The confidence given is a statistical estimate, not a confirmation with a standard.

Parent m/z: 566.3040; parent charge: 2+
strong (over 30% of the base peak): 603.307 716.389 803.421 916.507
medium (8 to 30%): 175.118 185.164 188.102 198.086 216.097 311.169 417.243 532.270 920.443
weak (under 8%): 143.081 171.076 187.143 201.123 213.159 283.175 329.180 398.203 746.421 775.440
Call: NTLSLADLER
Confidence: 99%
Molecular formula: C47H82N14O18 | Mass error: +0.3 ppm | Explained intensity: 86% | Backbone bonds with an ion: 7 of 9 | Precursor neutral mass: 1130.593 Da
Fragment matches:
175.118	y1
417.243	y3
532.270	y4
603.307	y5
716.389	y6
803.421	y7
916.507	y8
216.097	b2
329.180	b3
198.086	b2-H2O
311.169	b3-H2O
398.203	b4-H2O
188.102	a2
201.123	int(LS)

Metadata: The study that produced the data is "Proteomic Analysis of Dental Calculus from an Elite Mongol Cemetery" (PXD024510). The sample: organism: Homo sapiens; material: dental calculus (archaeological); extract: SP3 protein extraction, trypsin digest. The peptides result from digestion with trypsin. The experiment used Q Exactive as its mass spectrometer.